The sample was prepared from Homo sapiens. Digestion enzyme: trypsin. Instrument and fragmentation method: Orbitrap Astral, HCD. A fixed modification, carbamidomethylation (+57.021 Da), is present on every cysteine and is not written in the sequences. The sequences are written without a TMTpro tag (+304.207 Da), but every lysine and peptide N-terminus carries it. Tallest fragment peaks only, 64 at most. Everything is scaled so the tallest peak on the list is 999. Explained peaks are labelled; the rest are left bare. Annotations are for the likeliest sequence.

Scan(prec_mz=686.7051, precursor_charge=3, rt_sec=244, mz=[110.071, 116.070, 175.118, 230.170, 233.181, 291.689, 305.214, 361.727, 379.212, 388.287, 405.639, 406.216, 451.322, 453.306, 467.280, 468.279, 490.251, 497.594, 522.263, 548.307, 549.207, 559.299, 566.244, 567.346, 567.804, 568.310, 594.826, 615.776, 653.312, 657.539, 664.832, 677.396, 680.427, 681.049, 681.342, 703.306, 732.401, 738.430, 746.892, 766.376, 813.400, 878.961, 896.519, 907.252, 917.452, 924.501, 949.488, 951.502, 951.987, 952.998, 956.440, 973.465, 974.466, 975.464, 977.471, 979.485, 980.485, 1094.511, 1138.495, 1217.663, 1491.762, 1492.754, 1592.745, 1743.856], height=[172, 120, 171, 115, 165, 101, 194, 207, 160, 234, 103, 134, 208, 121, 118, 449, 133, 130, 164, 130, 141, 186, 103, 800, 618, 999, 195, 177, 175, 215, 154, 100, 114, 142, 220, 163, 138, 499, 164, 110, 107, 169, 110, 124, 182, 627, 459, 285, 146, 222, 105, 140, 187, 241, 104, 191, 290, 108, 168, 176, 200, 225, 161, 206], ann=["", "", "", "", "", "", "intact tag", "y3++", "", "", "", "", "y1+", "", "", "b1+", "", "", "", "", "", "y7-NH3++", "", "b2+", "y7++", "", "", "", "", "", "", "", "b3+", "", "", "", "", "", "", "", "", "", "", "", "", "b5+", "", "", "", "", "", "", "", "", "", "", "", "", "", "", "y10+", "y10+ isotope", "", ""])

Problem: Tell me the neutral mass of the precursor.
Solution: First m/z − 1.00728, then × 3: 2057.093 Da.

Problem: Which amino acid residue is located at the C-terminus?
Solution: Residue: lysine (K).

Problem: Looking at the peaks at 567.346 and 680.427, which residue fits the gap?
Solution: The residue matching the gap of 113.081 is leucine or isoleucine (L/I), residue mass 113.084.

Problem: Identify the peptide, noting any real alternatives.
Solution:
* YVLEDGPEEDRK (prob. 98%)

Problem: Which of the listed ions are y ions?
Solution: y1, y3, y7 and y10.

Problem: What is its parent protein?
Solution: Tubulin-specific chaperone E (TBCE, Q15813), residues 89 to 100.

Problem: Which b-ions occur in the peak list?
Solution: b1, b2, b3 and b5.